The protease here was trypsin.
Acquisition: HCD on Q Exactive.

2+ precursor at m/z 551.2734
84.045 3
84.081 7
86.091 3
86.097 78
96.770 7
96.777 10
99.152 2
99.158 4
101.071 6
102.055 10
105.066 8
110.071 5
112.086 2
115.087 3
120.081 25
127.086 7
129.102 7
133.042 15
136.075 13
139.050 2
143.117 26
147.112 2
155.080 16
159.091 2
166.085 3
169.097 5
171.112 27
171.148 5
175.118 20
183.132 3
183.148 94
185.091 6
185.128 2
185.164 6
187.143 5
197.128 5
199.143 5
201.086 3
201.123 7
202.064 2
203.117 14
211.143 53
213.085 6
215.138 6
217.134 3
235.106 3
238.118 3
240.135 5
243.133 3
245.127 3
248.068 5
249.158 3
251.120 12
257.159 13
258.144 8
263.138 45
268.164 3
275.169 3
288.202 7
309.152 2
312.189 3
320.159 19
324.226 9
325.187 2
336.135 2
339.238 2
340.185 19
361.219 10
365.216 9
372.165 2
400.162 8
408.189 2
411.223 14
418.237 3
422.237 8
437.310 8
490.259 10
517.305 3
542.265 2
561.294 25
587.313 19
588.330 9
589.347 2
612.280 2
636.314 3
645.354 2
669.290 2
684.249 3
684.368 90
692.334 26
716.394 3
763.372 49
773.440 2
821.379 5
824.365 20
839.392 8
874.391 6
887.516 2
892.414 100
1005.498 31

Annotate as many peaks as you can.
166.09 [y1 +F] | 263.14 [y2 +P] | 320.16 [y3 +G] | 490.26 [y5 +GL] | 587.31 [y6 +P] | 684.37 [y7 +P] | 171.11 [b2 +GL] | 258.14 [b3 +S] | 612.28 [b6 +C(+57.02)PP] | 245.13 [y2-18] | 240.14 [b3-18] | 400.16 [b4-18] | 143.12 [a2] | 542.27 [prec-18^2+] | 268.16 [int. PGL] | 325.19 [int. PGLG] | 365.22 [int. PPGL] | 422.24 [int. PPGLG] | 86.10 [L/I immonium] | 120.08 [F immonium] | 133.04 [C(cam) immonium]

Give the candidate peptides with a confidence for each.
GLSC(+57.02)PPGLGPF [secure, 99%]

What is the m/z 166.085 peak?
The peak at m/z 166.085 is y1: the last residue (F), charge 1+.

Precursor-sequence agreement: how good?
Taking 551.2735 as the calculated m/z, the error equals -0.2 ppm.

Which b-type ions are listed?
b2, b3 and b6.

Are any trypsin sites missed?
Missed sites: 0.